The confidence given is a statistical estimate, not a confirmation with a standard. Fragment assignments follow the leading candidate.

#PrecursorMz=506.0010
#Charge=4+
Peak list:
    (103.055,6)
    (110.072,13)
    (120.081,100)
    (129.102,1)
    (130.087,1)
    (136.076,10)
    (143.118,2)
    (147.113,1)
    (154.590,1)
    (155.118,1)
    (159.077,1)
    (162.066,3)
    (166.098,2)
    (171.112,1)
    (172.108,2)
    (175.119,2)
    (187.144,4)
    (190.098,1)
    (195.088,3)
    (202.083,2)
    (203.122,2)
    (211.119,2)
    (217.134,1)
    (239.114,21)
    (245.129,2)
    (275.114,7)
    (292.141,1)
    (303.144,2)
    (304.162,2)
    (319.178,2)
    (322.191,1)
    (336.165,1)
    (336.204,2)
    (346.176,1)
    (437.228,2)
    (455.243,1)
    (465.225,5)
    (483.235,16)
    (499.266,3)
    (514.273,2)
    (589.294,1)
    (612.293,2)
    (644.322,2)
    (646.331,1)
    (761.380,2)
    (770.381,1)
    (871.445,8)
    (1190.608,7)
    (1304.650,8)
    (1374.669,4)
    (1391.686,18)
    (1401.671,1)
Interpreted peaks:
110.072 Imm-H
120.081 Imm-F
136.076 Imm-Y
172.108 y1-17
202.083 internal SN
211.119 a2
217.134 internal PF-28
239.114 b2
245.129 internal PF
319.178 y2-17
336.165 b3
336.204 y2
346.176 internal TPF
455.243 a4
465.225 b4-18
483.235 b4
499.266 y3
514.273 y7(2+)
612.293 b5-18
644.322 y9-17(2+)
646.331 y4
871.445 y6
1190.608 y8
1304.650 y9
1374.669 y10-17
1391.686 y10
Best match: HTPFFSNYRPQFYFR[Methyl]
Match probability: 85%
Not ruled out: none of these 15%
Explained intensity: 82%
Bond coverage: 11 of 14
Protein match: Elongation factor Tu (tuf, P33166)
Residues: 322-336
Species: Bacillus subtilis
Neutral mass: 2019.975 Da

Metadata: Species sampled: Bacillus subtilis subsp. subtilis str. 168. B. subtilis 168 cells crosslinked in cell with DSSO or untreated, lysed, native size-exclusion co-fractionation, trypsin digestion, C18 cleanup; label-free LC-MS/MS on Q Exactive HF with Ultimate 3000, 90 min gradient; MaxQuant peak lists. Sample details: strain: 168. Digestion protease: trypsin.